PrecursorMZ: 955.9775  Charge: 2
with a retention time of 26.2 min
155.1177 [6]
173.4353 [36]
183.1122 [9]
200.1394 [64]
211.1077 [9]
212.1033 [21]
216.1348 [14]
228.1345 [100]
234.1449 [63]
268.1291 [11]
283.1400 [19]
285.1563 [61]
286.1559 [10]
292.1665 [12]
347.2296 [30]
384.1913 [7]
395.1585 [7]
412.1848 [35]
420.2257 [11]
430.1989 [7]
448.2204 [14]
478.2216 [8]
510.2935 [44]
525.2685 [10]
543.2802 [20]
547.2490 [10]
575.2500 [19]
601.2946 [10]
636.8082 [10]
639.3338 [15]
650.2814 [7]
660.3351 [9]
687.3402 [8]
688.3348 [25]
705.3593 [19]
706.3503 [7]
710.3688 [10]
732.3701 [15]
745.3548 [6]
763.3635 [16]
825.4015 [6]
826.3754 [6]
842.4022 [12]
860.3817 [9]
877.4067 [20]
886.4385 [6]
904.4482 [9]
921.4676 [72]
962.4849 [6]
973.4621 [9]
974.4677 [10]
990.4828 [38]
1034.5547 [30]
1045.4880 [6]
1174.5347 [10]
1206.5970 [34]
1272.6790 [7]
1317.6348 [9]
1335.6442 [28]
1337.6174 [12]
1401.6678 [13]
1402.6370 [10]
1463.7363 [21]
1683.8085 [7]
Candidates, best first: {"NLGYKEGDLPNAEYLSK": 0.99}
Formula: C85H131N21O29; Mass error: -0.9 ppm; Intensity explained: 81%; Bonds covered: 12 of 16; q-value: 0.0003; Measured neutral mass: 1909.940 Da; Order not fixed by the main ion series: N1-L2, G7-D8, P10-N11, S16-K17
Fragment assignments: 200.1394 (a2), 211.1077 (b2-NH3), 212.1033 (internal PN), 216.1348 (y2-H2O), 228.1345 (b2), 234.1449 (y2), 268.1291 (b3-NH3), 283.1400 (internal PNA), 285.1563 (b3), 292.1665 (internal YK), 347.2296 (y3), 412.1848 (internal PNAE), 420.2257 (a4), 430.1989 (b8-H2O(2+)), 448.2204 (b4), 510.2935 (y4), 575.2500 (internal PNAEY), 601.2946 (b11(2+)), 636.8082 (b12(2+)), 639.3338 (y5), 687.3402 (b6-H2O), 688.3348 (b6-NH3), 705.3593 (b6), 710.3688 (y6), 732.3701 (y13(2+)), 745.3548 (b7-NH3), 842.4022 (y15(2+)), 860.3817 (b8-NH3), 877.4067 (b8), 904.4482 (y8-NH3), 921.4676 (y8), 973.4621 (b9-NH3), 974.4677 (b9-NH3 iso1), 990.4828 (b9), 1034.5547 (y9), 1206.5970 (y11), 1317.6348 (y12-H2O), 1335.6442 (y12), 1401.6678 (b13), 1463.7363 (y13), 1683.8085 (y15)

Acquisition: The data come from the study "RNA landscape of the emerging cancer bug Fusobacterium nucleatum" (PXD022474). Organism(s): Fusobacterium nucleatum subsp. nucleatum ATCC 23726. Sample conditions: strain: ATCC 23726. The proteins underwent trypsin digestion. How were the spectra acquired? On Orbitrap Fusion, using HCD.